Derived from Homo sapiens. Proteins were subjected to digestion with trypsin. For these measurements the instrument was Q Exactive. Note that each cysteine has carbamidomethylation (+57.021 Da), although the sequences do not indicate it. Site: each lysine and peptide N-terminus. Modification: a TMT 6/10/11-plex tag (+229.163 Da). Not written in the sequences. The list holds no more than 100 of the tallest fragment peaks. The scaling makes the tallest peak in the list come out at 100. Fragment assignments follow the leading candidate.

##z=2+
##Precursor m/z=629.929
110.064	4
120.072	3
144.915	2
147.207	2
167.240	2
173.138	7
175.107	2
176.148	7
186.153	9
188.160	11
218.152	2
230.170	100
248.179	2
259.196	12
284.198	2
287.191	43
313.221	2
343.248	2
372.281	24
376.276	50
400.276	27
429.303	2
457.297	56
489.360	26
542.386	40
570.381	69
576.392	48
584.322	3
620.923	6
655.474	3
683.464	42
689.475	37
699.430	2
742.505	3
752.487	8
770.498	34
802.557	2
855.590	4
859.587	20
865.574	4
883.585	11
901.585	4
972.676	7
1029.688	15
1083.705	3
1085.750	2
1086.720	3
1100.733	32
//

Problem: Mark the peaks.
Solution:
y1: 376.276
y2: 489.360
y3: 576.392
y4: 689.475
y5: 802.557
y6: 859.587
b1: 287.191
b2: 400.276
b3: 457.297
b4: 570.381
b5: 683.464
b6: 770.498
b7: 883.585
b6-H2O: 752.487
b7-H2O: 865.574
a1: 259.196
a2: 372.281
a3: 429.303
a4: 542.386
a5: 655.474
a6: 742.505
a7: 855.590
precursor-H2O++: 620.923
int(LGI): 284.198
whole tag: 230.170

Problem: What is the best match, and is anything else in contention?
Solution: GLGILSLK (prob. 0.99)

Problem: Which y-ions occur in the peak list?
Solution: y1, y2, y3, y4, y5 and y6.

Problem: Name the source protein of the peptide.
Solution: Stalled ribosome sensor GCN1 (GCN1, Q92616), residues 1407 to 1414.

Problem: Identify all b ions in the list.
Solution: b1, b2, b3, b4, b5, b6 and b7.